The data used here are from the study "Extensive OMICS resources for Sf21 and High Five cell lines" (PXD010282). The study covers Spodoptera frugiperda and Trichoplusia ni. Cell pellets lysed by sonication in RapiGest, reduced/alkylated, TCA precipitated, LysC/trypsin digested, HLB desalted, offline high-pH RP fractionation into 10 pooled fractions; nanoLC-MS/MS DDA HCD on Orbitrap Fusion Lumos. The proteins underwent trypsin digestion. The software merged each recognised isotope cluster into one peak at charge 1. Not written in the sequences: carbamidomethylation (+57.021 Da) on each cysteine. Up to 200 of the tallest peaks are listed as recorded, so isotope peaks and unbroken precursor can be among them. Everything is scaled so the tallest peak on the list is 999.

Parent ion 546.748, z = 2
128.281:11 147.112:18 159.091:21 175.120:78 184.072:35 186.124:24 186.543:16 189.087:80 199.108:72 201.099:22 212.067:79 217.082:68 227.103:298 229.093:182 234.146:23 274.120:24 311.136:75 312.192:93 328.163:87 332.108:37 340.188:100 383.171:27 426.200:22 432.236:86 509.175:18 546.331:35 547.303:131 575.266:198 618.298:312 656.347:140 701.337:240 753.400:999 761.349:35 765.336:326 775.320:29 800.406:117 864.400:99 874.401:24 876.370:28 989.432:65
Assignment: NNVM(ox)GEAWR
Confidence in the match: firm, 99%
Molecular formula: C45H69N15O15S | Calculated monoisotopic mass: 1091.4818 Da | Intensity explained: 40% | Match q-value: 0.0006 | Residues whose order the peaks leave open: G5-E6, A7-W8
Fragment assignments:
159.091 Imm-W
175.120 y1
201.099 a2
212.067 b2-NH3
229.093 b2
311.136 b3-NH3
328.163 b3
383.171 y6++
432.236 y3
618.298 y5
701.337 y6-CH4SO
765.336 y6
800.406 y7-CH4SO
864.400 y7